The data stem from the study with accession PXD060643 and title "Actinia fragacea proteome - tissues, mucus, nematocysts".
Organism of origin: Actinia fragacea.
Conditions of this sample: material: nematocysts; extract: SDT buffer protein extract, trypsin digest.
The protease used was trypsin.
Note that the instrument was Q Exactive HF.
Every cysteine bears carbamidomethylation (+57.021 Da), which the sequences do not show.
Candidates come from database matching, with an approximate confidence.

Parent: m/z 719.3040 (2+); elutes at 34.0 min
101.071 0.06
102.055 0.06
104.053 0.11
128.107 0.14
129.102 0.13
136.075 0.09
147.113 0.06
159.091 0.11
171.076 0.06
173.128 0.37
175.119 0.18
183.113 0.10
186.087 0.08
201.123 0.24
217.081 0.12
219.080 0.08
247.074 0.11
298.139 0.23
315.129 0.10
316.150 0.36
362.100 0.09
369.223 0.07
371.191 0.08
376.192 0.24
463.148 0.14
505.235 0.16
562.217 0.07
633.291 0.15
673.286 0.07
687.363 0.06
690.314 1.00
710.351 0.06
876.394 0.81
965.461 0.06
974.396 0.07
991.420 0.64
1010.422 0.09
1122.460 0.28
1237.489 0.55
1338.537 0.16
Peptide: VTDMDWGQESNR
Probability: 99%
Modifications: none
Chemical formula: C58H88N18O23S
Error: -3.9 ppm
Matched intensity: 88%
Cleavages seen: 10 of 11
From protein: Actin-related protein 2/3 complex subunit (LOC116291185, A0A6P8HNC4)
Peaks accounted for: 101.07 = immonium Q; 102.06 = immonium E; 104.05 = immonium M; 159.09 = immonium W; 173.13 = a2; 175.12 = y1; 183.11 = b2-H2O; 186.09 = int. GQ; 201.12 = b2; 217.08 = int. TD; 219.08 = int. DM-CO; 247.07 = int. DM; 298.14 = b3-H2O; 315.13 = int. GQE; 316.15 = b3; 362.10 = int. DMD; 376.19 = y3; 463.15 = int. TDMD; 505.24 = y4; 562.22 = b5; 633.29 = y5; 673.29 = y6-NH3; 690.31 = y6; 876.39 = y7; 974.40 = y8-NH3; 991.42 = y8; 1122.46 = y9; 1237.49 = y10; 1338.54 = y11